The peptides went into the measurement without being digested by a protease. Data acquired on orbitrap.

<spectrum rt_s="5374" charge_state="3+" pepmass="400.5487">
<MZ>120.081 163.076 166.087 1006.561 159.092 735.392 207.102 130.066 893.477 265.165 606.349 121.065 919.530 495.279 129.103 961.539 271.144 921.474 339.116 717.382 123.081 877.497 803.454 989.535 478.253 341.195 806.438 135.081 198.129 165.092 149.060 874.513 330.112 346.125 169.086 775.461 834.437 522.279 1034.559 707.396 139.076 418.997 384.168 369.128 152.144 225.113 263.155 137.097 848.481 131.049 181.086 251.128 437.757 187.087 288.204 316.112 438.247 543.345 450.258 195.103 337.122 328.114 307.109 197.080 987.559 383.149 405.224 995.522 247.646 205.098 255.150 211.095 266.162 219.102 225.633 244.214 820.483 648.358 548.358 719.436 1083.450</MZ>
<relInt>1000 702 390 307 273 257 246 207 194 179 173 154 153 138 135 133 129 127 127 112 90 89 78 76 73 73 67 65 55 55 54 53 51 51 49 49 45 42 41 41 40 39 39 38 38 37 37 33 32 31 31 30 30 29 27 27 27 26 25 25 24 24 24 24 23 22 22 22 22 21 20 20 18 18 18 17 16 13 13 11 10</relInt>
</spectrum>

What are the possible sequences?
SPRHKEWLF
Estimated probability: 99%

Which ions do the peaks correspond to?
imm(F) (120.08) | imm(W) (159.09) | y1 (166.09) | b3 (341.20) | a4 (450.26) | b4 (478.25) | b5 (606.35) | internal PRHKE (648.36) | a6 (707.40) | b6-H2O (717.38) | b6 (735.39) | internal PRHKEW (834.44) | a7 (893.48) | b7 (921.47) | a8 (1006.56) | b8 (1034.56)

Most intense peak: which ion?
That peak, m/z 120.081, is imm(F): the immonium ion of phenylalanine.